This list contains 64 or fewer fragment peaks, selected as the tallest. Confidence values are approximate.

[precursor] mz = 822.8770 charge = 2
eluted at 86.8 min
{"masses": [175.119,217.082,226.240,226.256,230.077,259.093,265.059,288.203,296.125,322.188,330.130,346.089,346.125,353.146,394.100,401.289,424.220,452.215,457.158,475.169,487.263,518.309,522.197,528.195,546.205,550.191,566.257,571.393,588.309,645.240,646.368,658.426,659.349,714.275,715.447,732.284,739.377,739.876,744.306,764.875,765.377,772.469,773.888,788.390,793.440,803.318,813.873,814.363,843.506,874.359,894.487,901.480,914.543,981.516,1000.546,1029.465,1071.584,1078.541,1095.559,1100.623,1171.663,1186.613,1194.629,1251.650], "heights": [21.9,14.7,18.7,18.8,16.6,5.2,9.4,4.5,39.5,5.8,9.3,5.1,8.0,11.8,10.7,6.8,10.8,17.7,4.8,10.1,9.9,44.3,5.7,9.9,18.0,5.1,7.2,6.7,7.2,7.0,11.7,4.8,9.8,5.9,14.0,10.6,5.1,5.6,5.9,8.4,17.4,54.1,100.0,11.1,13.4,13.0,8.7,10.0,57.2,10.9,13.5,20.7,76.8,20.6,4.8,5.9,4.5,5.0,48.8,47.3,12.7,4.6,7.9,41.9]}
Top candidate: S(ph)PEGVNSTFQPVFR
Match probability: 99%
Mods: phosphorylation on S1
Monoisotopic mass: 1643.7345 Da
Backbone bonds with an ion: 12 of 13
Peaks accounted for: 175.119 y1, 322.188 y2, 518.309 y4, 646.368 y5, 793.440 y6, 894.487 y7, 981.516 y8, 1095.559 y9, 1194.629 y10, 1251.650 y11, 739.377 y13 2+, 265.059 b2, 394.100 b3, 550.191 b5, 1078.541 y9-NH3, 296.125 b3-H3PO4, 353.146 b4-H3PO4, 452.215 b5-H3PO4, 566.257 b6-H3PO4, 1029.465 b10-H3PO4, 522.197 a5, 773.888 p-H3PO4 2+, 813.873 p-H2O 2+, 814.363 p-NH3 2+, 739.876 y13 2+ isotope
Looks chimeric with: SEEEAWAAGGSGILLR, charge 2, m/z 823.42; its peaks: 217.082 b2, 288.203 y2, 346.125 b3, 401.289 y3, 475.169 b4, 546.205 b5, 571.393 y5, 658.426 y6, 715.447 y7, 732.284 b6, 772.469 y8, 803.318 b7, 843.506 y9, 874.359 b8, 914.543 y10, 1100.623 y11, 1171.663 y12

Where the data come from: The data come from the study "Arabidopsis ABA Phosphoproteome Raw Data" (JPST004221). The material is from Arabidopsis thaliana. Sample details: strain: Col-0; genotype: wild type; material: shoot; treatment: abscisic acid (ABA); dose: 50 µM; time: 90 min; extract: phosphopeptide enrichment (HAMMOC). The protein sample was treated with trypsin for digestion. Which instrument and fragmentation? Q Exactive and HCD.